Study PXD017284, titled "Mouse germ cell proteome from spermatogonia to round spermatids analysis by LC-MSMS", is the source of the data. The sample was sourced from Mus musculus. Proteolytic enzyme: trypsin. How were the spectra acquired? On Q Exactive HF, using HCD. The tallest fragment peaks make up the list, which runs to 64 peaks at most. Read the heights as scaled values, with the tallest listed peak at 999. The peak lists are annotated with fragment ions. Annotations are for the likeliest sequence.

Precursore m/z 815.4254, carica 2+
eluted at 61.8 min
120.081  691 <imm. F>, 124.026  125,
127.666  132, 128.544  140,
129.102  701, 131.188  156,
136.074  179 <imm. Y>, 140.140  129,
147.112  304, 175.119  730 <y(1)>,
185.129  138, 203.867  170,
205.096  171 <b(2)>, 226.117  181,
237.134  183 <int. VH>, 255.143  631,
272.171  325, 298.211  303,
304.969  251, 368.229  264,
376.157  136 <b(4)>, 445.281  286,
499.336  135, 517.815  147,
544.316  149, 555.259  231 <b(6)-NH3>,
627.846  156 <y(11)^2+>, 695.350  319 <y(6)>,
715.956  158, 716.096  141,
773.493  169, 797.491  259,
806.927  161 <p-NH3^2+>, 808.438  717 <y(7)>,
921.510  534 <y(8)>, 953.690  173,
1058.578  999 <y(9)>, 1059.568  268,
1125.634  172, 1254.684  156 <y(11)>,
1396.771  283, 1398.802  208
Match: FGGNPVHLISNVYGR - 99%
Elemental formula: C74H112N22O20
Theoretical neutral mass: 1628.8423 Da
Explained intensity: 45%
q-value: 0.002
Protein match: TAR DNA-binding protein 43 (Tardbp, Q8BLD4)
Species: Mus musculus
Observed mass: 1628.836 Da